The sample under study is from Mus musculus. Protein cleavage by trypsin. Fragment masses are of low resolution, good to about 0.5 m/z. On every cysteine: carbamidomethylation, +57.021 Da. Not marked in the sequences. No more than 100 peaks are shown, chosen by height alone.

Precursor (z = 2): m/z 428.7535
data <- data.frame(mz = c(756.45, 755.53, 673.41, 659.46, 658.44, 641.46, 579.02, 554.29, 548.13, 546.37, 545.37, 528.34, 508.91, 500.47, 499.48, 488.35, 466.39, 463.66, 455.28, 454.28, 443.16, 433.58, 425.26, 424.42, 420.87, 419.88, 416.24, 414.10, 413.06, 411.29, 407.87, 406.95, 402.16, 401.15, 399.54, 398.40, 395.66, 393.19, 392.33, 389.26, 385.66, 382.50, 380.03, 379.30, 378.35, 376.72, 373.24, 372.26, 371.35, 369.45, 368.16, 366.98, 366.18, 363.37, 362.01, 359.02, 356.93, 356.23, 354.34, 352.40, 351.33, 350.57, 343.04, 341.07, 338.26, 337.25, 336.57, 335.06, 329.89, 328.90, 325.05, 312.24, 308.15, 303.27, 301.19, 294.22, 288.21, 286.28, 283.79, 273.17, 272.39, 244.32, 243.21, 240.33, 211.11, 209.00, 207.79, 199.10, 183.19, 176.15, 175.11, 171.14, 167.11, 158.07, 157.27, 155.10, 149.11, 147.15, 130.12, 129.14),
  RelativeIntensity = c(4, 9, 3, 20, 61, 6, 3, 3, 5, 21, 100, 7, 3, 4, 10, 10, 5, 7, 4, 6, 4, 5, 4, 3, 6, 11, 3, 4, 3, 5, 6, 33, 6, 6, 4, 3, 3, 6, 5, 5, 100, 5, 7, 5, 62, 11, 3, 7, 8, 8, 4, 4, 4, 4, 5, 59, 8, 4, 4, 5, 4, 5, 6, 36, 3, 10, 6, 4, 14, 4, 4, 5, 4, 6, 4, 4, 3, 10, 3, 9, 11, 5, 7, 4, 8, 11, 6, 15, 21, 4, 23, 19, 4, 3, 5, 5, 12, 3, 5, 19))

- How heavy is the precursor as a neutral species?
  First m/z − 1.00728, then × 2: 855.492 Da.

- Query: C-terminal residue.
  Arginine (R)

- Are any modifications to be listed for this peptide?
  No, there is none to report.

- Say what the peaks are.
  [(175.11, "y1"), (303.27, "y2"), (488.35, "y4"), (545.37, "y5"), (658.44, "y6"), (329.89, "y6(2+)"), (755.53, "y7"), (378.35, "y7(2+)"), (199.10, "b2"), (312.24, "b3"), (554.29, "b6"), (286.28, "y2-NH3"), (528.34, "y5-NH3"), (294.22, "b3-H2O"), (171.14, "a2"), (419.88, "p-H2O(2+)"), (546.37, "y5 M+1"), (659.46, "y6 M+1"), (756.45, "y7 M+1")]

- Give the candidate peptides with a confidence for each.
  TPLGGQKR [98%]

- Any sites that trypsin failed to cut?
  missed=1; after K7.

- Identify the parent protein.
  Ribonucleoprotein PTB-binding 1 (Raver1, Q9CW46), residues 701 to 708; it is shared, with other genes numbering 1.

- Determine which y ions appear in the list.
  y1, y2, y4, y5, y6 and y7.